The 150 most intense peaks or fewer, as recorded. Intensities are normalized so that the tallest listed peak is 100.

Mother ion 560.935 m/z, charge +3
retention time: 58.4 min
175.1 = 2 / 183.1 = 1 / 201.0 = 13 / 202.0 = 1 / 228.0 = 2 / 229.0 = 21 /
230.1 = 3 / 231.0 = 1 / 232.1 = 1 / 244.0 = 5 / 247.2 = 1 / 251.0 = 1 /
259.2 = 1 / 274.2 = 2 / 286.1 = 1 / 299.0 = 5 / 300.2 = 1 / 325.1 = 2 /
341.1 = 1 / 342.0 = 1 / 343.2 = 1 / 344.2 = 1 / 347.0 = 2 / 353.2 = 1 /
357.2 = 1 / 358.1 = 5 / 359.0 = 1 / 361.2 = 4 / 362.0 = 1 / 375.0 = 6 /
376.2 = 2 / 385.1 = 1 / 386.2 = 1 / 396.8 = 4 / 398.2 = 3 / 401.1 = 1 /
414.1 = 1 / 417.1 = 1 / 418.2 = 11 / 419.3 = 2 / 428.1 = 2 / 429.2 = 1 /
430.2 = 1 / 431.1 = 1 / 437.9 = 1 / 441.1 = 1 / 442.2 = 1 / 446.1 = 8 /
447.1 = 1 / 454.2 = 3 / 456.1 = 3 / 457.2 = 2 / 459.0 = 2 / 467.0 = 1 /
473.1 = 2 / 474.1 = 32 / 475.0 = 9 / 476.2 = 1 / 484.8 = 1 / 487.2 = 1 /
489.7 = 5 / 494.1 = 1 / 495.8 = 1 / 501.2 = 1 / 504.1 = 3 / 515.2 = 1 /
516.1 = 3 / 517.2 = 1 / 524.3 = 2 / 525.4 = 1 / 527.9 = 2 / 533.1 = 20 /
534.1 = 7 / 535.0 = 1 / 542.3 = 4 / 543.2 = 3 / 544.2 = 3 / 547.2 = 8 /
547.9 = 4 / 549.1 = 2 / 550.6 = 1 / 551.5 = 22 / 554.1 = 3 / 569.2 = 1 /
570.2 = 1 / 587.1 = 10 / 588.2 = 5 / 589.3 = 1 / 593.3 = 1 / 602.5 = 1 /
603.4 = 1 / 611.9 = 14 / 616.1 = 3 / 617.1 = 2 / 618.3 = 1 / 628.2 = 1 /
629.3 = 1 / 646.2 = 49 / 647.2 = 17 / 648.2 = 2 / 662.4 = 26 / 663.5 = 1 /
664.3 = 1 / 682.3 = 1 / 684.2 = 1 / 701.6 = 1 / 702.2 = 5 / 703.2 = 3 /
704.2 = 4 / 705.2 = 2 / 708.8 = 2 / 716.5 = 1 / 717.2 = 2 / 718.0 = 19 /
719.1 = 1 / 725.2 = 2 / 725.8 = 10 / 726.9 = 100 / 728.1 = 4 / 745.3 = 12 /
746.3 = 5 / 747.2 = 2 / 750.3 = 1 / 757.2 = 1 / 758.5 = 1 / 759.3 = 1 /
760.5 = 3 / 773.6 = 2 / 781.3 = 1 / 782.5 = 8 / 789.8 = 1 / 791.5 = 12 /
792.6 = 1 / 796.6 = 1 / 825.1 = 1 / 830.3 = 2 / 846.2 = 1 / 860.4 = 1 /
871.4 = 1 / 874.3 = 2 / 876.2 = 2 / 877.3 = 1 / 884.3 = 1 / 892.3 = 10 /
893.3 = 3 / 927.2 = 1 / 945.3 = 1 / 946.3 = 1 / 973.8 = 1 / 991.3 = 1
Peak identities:
418.2 y(4)
396.8 y(7)(2+)
454.2 y(8)(2+)
489.7 y(9)(2+)
547.2 y(10)(2+)
611.9 y(11)(2+)
662.4 y(12)(2+)
726.9 y(13)(2+)
791.5 y(14)(2+)
229.0 b(2)
358.1 b(3)
459.0 b(4)
718.0 y(13)-18(2+)
201.0 a(2)
745.3 b(14)-17(2+) or b(14)-18(2+)
359.0 b(3) 13C
419.3 y(4) 13C
Possible sequences:
1. VEETEDADAFRVSGR [near certain, 99%]
PTMs: none
Chemical formula: C69H109N21O28
Calculated mass: 1679.7751 Da
Explained intensity: 39%
Bond coverage: 9 of 14
Protein's organism: Escherichia coli
Observed mass: 1679.783 Da
Order not fixed by the main ion series: A9-R11, V12-R15

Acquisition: The sample was prepared from Escherichia coli. Experimental condition: material: cells. Protein digestion was performed with trypsin. Spectra from LTQ Orbitrap Elite, fragmentation method CID. Fragments were measured at unit resolution, so match them within 0.5 m/z.